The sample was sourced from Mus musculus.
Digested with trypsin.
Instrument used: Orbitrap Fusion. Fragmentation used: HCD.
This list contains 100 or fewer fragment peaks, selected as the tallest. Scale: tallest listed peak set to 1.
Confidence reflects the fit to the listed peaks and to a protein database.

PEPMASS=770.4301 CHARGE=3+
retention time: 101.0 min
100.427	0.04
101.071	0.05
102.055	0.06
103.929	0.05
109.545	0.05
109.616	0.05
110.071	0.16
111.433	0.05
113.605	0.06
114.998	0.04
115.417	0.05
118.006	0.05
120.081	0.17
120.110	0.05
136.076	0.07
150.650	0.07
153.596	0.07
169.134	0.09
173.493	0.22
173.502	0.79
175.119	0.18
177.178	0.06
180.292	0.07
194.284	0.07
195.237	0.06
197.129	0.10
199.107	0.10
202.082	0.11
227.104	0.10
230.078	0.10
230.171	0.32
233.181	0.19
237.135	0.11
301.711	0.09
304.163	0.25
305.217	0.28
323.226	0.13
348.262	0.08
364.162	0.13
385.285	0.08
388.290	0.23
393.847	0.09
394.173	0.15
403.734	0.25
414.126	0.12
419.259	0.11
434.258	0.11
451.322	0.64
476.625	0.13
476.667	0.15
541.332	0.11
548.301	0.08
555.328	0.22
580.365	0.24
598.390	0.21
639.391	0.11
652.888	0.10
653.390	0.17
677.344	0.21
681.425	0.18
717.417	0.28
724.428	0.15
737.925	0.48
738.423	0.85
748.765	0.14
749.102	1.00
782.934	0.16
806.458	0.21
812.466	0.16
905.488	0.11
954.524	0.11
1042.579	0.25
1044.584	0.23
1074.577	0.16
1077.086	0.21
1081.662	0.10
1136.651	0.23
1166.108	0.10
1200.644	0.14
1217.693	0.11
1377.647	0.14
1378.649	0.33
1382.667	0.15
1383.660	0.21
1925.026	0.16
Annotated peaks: immonium Q = 101.071 | immonium E = 102.055 | immonium F = 120.081 | cleaved tag = 305.217 | b1 = 419.259 | y1 = 451.322 | b2 = 548.301 | b4++ = 555.328 | y2 = 598.390 | b6++ = 653.390 | b3 = 677.344 | y3-CH4SO = 681.425 | b7++ = 717.417 | precursor-CH4SO+++ = 749.102 | b8++ = 782.934 | y4-CH4SO = 812.466 | y7-CH4SO = 1136.651 | y7 = 1200.644
Ranked matches:
1. [TMTpro]-NEEK[TMTpro]PVQMM[Oxidation]FK[TMTpro]	likely, 80%
2. [TMTpro]-NEEK[TMTpro]PVQM[Oxidation]MFK[TMTpro]	unlikely, 20%
Too few site-determining ions to place the modification firmly.
Precursor neutral mass: 2308.268 Da